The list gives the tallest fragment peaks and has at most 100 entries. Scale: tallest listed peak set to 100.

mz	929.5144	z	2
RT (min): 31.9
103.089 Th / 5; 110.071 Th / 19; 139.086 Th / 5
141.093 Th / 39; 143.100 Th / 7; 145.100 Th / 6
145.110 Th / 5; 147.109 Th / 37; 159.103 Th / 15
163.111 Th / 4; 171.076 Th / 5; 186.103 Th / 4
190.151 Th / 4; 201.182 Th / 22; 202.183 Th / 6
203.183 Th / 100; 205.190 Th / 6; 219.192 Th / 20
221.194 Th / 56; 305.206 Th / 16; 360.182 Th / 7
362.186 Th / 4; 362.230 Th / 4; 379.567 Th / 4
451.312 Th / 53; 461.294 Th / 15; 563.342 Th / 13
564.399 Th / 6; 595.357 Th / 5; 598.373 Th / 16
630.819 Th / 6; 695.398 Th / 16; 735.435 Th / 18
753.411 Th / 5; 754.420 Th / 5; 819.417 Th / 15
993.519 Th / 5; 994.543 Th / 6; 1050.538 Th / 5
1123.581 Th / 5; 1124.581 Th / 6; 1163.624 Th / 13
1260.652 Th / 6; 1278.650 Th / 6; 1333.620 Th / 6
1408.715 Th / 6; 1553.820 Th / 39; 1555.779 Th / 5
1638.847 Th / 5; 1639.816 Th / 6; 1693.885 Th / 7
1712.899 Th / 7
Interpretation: FK[+304.2054]DLGEEHFK[+304.2054]
P(correct): 0.99
Not ruled out: none
Modified residues: an iTRAQ 8-plex tag on K2 and an iTRAQ 8-plex tag on K10
Molecular formula: C72[13C]14H132N20[15N]2O23
Monoisotopic mass: 1857.0246 Da
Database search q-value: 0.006
From protein: Albumin (ALB, P02769)
Species: Bos taurus
Observed mass: 1857.014 Da
Fragment annotation:
mz,ion
110.07,Imm-H
451.31,y1
563.34,b2-NH3
598.37,y2
630.82,b8 2+
695.40,b3
735.44,y3
993.52,y5
994.54,b6
1050.54,y6
1123.58,b7
1124.58,b7 M+1
1163.62,y7
1260.65,b8
1278.65,y8

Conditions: This sample is of Trichinella pseudospiralis origin. Proteins were digested with trypsin. The instrument used was Q Exactive.